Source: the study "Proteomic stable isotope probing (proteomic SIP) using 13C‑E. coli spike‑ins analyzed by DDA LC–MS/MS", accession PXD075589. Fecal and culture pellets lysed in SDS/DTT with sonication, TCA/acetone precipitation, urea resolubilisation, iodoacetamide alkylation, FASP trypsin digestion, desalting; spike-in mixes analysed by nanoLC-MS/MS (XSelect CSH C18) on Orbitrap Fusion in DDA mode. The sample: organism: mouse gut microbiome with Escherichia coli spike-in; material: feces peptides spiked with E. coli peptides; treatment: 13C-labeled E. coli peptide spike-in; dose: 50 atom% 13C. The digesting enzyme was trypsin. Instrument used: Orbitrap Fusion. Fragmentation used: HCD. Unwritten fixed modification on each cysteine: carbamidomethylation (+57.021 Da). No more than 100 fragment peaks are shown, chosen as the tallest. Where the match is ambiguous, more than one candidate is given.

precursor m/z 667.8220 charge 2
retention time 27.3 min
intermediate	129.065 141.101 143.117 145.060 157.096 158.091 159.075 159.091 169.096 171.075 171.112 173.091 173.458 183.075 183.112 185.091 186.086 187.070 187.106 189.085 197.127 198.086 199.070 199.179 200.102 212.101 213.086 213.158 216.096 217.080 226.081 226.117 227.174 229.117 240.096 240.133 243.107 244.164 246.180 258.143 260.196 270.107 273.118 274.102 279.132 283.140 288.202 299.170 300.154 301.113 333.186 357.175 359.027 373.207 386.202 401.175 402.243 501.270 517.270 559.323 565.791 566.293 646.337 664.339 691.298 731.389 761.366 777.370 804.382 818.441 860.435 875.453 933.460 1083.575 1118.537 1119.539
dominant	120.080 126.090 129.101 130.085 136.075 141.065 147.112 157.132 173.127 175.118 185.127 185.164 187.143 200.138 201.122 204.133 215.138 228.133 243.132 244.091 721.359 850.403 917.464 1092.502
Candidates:
1. IENQEGFDNLR, very strong
Mods: none | Formula: C56H87N17O21 | Calculated monoisotopic mass: 1333.6262 Da | Cleavages seen: 9 of 10 | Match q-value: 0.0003 | Measured neutral mass: 1333.629 Da
Peak annotations: 120.080 [imm F], 158.091 [y1-NH3], 175.118 [y1], 215.138 [a2], 243.132 [b2], 288.202 [y2], 357.175 [b3], 402.243 [y3], 517.270 [y4], 664.339 [y5], 721.359 [y6], 850.403 [y7], 1092.502 [y9]